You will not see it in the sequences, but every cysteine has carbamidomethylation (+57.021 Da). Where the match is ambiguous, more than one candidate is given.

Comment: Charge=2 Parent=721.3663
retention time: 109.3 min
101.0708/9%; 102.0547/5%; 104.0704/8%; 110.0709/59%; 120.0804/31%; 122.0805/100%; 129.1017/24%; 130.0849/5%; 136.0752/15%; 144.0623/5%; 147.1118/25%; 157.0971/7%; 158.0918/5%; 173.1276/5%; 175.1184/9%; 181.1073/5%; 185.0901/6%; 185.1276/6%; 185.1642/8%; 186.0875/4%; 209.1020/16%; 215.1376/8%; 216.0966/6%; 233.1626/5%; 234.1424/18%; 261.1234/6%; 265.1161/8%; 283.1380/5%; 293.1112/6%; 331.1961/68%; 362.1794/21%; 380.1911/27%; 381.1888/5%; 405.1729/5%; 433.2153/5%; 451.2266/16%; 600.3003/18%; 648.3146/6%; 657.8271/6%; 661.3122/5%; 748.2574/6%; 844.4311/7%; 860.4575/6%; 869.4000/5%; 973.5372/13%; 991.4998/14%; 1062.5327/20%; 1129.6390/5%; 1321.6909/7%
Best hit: ELHAFGEVLDPSK 99%
Modified residues: none
Molecular formula: C65H100N16O21
Precursor mass error: -4.7 ppm
Bonds covered: 7 of 12
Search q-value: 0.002
Order not fixed by the main ion series: E1-L2, G6-D10
Annotation:
101.0708/9% (none); 102.0547/5% (a(1)); 104.0704/8% (none); 110.0709/59% (imm H); 120.0804/31% (imm F); 122.0805/100% (none); 129.1017/24% (y(1)-H2O); 130.0849/5% (y(1)-NH3); 136.0752/15% (none); 144.0623/5% (none); 147.1118/25% (y(1)); 157.0971/7% (internal-PS-CO); 158.0918/5% (none); 173.1276/5% (none); 175.1184/9% (none); 181.1073/5% (internal-HA-CO); 185.0901/6% (internal-PS); 185.1276/6% (none); 185.1642/8% (none); 186.0875/4% (none); 209.1020/16% (internal-HA); 215.1376/8% (a(2)); 216.0966/6% (none); 233.1626/5% (none); 234.1424/18% (y(2)); 261.1234/6% (none); 265.1161/8% (none); 283.1380/5% (none); 293.1112/6% (none); 331.1961/68% (y(3)); 362.1794/21% (b(3)-H2O); 380.1911/27% (b(3)); 381.1888/5% (none); 405.1729/5% (internal-AFGE); 433.2153/5% (b(4)-H2O); 451.2266/16% (b(4)); 600.3003/18% (y(11)(2+)); 648.3146/6% (b(12)(2+)); 657.8271/6% (none); 661.3122/5% (none); 748.2574/6% (none); 844.4311/7% (y(8)); 860.4575/6% (none); 869.4000/5% (none); 973.5372/13% (none); 991.4998/14% (y(9)); 1062.5327/20% (y(10)); 1129.6390/5% (none); 1321.6909/7% (none)

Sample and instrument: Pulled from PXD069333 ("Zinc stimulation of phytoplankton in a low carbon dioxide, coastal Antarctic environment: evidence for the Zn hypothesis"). Sample details: organism: marine phytoplankton community (marine metagenome); material: seawater particulate biomass on GFF filter; setting: coastal Antarctic surface ocean, shipboard incubation; treatment: iron + zinc. The protease used was trypsin. Acquisition was done on Orbitrap Fusion.